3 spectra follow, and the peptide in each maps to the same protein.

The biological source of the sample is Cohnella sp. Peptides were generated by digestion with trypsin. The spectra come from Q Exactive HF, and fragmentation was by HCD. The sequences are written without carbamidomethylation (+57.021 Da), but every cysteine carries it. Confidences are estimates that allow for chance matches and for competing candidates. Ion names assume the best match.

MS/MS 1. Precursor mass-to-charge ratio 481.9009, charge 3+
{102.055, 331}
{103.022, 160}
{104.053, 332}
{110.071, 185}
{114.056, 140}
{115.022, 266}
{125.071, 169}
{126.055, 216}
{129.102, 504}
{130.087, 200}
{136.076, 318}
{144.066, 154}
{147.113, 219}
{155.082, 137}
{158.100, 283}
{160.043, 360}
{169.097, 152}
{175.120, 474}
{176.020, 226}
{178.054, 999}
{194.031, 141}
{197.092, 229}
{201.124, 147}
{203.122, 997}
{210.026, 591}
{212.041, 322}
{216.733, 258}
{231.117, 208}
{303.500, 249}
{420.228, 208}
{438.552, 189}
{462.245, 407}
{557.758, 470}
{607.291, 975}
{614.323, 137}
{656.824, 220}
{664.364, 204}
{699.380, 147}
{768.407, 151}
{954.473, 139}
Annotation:
y1 +R 175.120
y6 768.407
y7²⁺ +A 420.228
y8 +D 954.473
y9²⁺ +C 557.758
y10²⁺ +V 607.291
y11²⁺ +V 656.824
b2 +MV 231.117
y5-NH3 614.323
a2 203.122
immonium M 104.053
immonium H 110.071
Possible sequences:
- MVVCDAHDNVKR	99%

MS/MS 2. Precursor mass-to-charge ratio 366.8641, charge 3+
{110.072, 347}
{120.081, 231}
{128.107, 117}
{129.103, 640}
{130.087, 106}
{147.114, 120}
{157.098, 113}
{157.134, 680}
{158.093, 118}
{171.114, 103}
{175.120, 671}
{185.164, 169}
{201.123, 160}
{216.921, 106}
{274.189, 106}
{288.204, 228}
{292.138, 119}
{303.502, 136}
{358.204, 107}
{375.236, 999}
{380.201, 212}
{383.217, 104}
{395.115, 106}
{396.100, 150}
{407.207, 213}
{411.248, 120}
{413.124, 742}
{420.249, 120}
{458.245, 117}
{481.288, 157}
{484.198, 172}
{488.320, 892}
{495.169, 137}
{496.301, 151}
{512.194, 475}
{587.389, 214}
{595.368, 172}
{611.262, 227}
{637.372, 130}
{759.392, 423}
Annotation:
y1 +R 175.120
y2 +L 288.204
y3 +S 375.236
y4 +L 488.320
y5 +V 587.389
b3 +CDH 413.124
b4 +V 512.194
b5 +V 611.262
y1-NH3 158.093
b3-H2O 395.115
a4 484.198
int(LS) 201.123
immonium H 110.072
Possible sequences:
- CDHVVLSLR	99%

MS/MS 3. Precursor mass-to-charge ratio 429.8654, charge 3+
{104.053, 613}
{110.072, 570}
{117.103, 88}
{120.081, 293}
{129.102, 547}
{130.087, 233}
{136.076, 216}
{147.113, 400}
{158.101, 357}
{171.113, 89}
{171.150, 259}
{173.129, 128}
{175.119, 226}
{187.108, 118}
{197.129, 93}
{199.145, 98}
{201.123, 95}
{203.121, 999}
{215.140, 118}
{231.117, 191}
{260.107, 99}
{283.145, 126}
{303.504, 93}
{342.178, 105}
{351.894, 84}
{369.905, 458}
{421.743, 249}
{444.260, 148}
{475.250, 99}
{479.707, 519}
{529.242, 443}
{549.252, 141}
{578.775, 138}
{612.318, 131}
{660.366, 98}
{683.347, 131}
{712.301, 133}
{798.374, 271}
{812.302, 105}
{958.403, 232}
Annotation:
y1 +K 147.113
y4 +DNV 475.250
y5 +H 612.318
y6 +A 683.347
y6²⁺ 342.178
y7 +D 798.374
y8 +C 958.403
y8²⁺ 479.707
y9²⁺ +V 529.242
y10²⁺ +V 578.775
b2 +MV 231.117
y1-H2O 129.102
y1-NH3 130.087
a2 203.121
int(VV-CO) 171.150
int(VV) 199.145
int(VC) 260.107
immonium M 104.053
immonium H 110.072
Possible sequences:
- MVVCDAHDNVK	99%

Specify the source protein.
Anti-sigma F factor antagonist (spoIIAA, A0ABT6TF16, Cohnella hashimotonis).

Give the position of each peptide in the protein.
CDHVVLSLR (43-51), MVVCDAHDNVK (78-88), MVVCDAHDNVKR (78-89).

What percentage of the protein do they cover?
18% of the sequence (21 out of 117 residues).